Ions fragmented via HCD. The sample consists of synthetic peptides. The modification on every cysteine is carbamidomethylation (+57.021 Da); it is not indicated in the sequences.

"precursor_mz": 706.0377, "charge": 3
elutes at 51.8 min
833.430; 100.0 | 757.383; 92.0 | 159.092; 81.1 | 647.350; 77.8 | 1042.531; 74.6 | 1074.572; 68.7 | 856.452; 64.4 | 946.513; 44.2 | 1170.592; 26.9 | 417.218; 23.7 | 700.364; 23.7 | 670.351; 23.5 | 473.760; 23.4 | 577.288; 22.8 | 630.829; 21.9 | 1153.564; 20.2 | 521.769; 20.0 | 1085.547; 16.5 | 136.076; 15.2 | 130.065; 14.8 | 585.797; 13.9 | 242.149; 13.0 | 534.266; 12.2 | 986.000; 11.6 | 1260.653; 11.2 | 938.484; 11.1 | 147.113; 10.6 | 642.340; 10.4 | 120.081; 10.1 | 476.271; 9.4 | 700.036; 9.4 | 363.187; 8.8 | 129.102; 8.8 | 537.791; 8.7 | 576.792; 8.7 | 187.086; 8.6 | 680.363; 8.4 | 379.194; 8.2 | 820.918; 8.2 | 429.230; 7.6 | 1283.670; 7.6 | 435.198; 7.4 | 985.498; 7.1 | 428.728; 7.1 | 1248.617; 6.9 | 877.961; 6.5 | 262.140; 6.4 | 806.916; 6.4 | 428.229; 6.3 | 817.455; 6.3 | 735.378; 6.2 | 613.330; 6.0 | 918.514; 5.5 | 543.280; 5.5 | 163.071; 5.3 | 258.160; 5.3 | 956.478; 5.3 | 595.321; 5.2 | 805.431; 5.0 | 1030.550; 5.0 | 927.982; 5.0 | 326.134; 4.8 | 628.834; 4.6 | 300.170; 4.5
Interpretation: RYDVIWIQWVSGHLTDK
Confidence: near certain
Competing matches: nothing close
PTMs: none; Elemental formula: C99H146N26O26; Bonds covered: 14 of 16; Precursor neutral mass: 2115.091 Da
Assigned peaks: 129.102 [y1-18]; 136.076 [Imm-Y]; 147.113 [y1]; 159.092 [Imm-W]; 242.149 [int. IQ]; 262.140 [y2]; 300.170 [int. IW]; 363.187 [y3]; 379.194 [y7^2+]; 417.218 [b6^2+]; 428.229 [int. WIQ]; 428.728 [y8^2+]; 429.230 [y8^2+ isotope]; 435.198 [b3]; 473.760 [b7^2+]; 476.271 [y4]; 521.769 [y9^2+]; 534.266 [b4]; 537.791 [b8^2+]; 576.792 [y10-18^2+]; 577.288 [y10-17^2+]; 585.797 [y10^2+]; 595.321 [y5-18]; 613.330 [y5]; 630.829 [b9^2+]; 642.340 [y11^2+]; 647.350 [b5]; 670.351 [y6]; 680.363 [b10^2+]; 700.036 [precursor-18^3+]; 700.364 [precursor-17^3+]; 735.378 [y12^2+]; 757.383 [y7]; 805.431 [a6]; 820.918 [b13^2+]; 833.430 [b6]; 856.452 [y8]; 918.514 [a7]; 927.982 [b15^2+]; 946.513 [b7]; 985.498 [b16^2+]; 986.000 [b16^2+ isotope]; 1042.531 [y9]; 1074.572 [b8]; 1153.564 [y10-17]; 1170.592 [y10]; 1260.653 [b9]; 1283.670 [y11]